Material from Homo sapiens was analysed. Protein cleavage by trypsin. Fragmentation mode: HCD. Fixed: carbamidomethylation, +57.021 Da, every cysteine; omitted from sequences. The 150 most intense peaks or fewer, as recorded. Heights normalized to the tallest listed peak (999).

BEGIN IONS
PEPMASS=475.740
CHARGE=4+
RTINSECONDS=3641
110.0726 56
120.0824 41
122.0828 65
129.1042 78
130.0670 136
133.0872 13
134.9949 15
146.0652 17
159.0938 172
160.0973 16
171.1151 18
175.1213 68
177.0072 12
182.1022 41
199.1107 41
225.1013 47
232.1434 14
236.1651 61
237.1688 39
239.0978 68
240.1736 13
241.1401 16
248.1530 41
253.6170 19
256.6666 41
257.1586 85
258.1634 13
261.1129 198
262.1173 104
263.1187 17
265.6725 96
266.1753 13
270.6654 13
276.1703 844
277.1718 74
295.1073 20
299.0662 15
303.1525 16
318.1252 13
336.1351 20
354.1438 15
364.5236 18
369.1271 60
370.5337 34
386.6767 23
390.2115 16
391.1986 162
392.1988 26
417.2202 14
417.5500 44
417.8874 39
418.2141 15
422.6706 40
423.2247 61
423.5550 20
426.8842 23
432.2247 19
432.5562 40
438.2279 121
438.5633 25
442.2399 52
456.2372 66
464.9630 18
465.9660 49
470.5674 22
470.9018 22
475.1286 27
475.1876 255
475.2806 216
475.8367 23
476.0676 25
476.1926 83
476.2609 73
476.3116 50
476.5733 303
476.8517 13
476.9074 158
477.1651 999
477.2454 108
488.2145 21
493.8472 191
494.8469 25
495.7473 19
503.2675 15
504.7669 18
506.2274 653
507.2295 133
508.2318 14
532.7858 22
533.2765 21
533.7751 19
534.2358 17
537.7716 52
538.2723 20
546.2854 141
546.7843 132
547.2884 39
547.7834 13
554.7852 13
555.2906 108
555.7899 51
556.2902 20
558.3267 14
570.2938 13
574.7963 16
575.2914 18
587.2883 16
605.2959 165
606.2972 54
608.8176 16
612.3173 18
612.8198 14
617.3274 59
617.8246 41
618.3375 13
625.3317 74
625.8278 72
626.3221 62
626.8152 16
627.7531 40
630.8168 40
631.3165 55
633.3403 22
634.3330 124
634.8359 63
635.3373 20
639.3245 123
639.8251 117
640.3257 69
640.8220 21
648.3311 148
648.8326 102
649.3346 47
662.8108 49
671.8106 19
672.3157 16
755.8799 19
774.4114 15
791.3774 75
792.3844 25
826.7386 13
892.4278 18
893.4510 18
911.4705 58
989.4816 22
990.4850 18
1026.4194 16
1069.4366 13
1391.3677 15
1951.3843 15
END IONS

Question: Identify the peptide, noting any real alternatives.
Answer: KKDSVESHPTWVDDTR
Certainty: secure

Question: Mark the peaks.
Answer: 110.0726 = imm(H) | 129.1042 = b2^2 | 159.0938 = imm(W) | 160.0973 = imm(W) 13C | 171.1151 = PT-28 internal | 175.1213 = y1 | 199.1107 = PT internal | 225.1013 = SH internal | 240.1736 = b2-17 | 253.6170 = y4^2 | 270.6654 = b5-18^2 | 276.1703 = y2 | 277.1718 = y2 13C | 303.1525 = y5^2 | 336.1351 = ESH-18 internal | 354.1438 = ESH internal | 370.5337 = b10^3 | 391.1986 = y3 | 392.1988 = y3 13C | 432.5562 = b11^3 | 442.2399 = b4-17 | 456.2372 = b8^2 | 488.2145 = y4-18 | 504.7669 = b9^2 | 506.2274 = y4 | 507.2295 = y4 13C | 508.2318 = y4 13C2 | 546.2854 = b10-18^2 | 546.7843 = b10-18^2 13C | 547.2884 = b10-18^2 13C2 | 555.2906 = b10^2 | 555.7899 = b10^2 13C | 556.2902 = b10^2 13C2 | 558.3267 = b5 | 587.2883 = y5-18 | 605.2959 = y5 | 606.2972 = y5 13C | 639.3245 = b11-18^2 | 639.8251 = b11-18^2 13C | 640.3257 = b11-18^2 13C2 | 640.8220 = b11-18^2 13C3 | 648.3311 = b11^2 | 648.8326 = b11^2 13C | 649.3346 = b11^2 13C2 | 662.8108 = y11-18^2 | 671.8106 = y11^2 | 672.3157 = y11^2 13C | 774.4114 = b7 | 791.3774 = y6 | 792.3844 = y6 13C | 892.4278 = y7 | 893.4510 = b8-18 | 911.4705 = b8 | 989.4816 = y8 | 990.4850 = y8 13C

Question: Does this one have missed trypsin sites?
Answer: Number missed: 2, directly after K1 and K2.

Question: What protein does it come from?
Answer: Early estrogen-induced gene 1 protein (EEIG1, Q5T9C2), residues 308 to 323.

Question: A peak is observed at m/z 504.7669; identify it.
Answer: The peak at m/z 504.7669 is the ion b9^2, which here means the first 9 residues (KKDSVESHP), charge 2+.

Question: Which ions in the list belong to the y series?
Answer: y1, y2, y3, y4, y5, y6, y7, y8 and y11.